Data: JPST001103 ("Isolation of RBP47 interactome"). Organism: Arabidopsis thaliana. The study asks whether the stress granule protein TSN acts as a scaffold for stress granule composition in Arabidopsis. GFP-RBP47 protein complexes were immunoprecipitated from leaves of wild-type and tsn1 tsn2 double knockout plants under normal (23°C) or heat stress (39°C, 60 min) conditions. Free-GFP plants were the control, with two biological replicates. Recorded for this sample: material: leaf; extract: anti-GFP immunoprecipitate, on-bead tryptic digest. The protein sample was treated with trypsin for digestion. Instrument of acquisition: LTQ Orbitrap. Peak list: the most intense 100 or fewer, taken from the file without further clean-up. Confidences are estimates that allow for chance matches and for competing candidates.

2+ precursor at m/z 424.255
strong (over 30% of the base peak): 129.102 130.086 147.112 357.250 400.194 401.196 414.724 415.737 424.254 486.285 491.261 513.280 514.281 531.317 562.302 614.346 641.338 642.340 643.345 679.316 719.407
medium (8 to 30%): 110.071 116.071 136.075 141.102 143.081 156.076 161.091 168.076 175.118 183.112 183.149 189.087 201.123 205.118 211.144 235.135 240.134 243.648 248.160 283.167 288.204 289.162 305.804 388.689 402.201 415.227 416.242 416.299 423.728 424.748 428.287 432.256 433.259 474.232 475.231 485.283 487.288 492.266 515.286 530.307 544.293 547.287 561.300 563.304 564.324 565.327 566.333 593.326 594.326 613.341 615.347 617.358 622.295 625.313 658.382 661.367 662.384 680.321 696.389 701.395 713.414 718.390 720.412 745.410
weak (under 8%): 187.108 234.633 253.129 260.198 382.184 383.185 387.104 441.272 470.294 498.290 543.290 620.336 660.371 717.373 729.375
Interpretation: KGAYAPLK
Probability correct: 0.99
Formula: C40H66N10O10 | Calculated monoisotopic mass: 846.4963 Da | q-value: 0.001 | Measured neutral mass: 846.495 Da
Identified fragments:
129.102: y1-H2O
130.086: y1-NH3
136.075: Imm-Y
147.112: y1
240.134: b3-NH3
260.198: y2
357.250: y3
415.737: p-NH3^2
416.242: p-NH3^2 isotope
424.254: p^2
428.287: y4
474.232: b5-NH3
491.261: b5
492.266: b5 isotope
662.384: y6
701.395: b7
719.407: y7
720.412: y7 isotope